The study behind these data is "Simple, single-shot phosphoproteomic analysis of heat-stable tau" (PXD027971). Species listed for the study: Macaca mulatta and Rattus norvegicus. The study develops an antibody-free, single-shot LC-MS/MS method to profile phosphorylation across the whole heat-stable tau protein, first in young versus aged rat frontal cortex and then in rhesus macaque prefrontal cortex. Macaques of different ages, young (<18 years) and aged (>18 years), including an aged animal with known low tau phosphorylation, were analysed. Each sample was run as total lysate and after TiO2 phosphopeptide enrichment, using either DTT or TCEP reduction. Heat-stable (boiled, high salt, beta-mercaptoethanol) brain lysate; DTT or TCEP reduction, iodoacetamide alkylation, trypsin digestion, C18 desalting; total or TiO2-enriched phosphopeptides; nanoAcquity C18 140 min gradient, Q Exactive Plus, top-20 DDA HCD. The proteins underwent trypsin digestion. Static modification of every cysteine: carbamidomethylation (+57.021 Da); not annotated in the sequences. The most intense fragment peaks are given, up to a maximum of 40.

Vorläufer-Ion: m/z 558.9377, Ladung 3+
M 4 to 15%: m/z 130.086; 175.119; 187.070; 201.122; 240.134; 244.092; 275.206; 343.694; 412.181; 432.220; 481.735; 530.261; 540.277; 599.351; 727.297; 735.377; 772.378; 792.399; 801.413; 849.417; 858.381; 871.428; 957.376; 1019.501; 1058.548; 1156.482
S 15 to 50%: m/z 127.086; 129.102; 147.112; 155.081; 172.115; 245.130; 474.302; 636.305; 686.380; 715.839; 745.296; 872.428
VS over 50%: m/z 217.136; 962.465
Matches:
  MLGGEEEKDPDAQKK: very high
Calculated monoisotopic mass: 1673.7931 Da | Matched intensity: 50% | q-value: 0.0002 | Species: Rattus norvegicus | Neutral mass: 1673.791 Da | Order not shown by the fragments: G3-E6, E7-K8, P10-D11, A12-Q13
Labelled peaks:
| m/z | ion |
|---|---|
| 129.102 | y1-H2O |
| 130.086 | y1-NH3 |
| 147.112 | y1 |
| 187.070 | int GE |
| 217.136 | a2 |
| 244.092 | int GGE |
| 245.130 | b2 |
| 275.206 | y2 |
| 343.694 | y6++ |
| 412.181 | int PDAQ |
| 474.302 | y4 |
| 540.277 | int PDAQK |
| 686.380 | y6 |
| 715.839 | y13++ |
| 772.378 | y14++ |
| 801.413 | y7 |
| 1058.548 | y9 |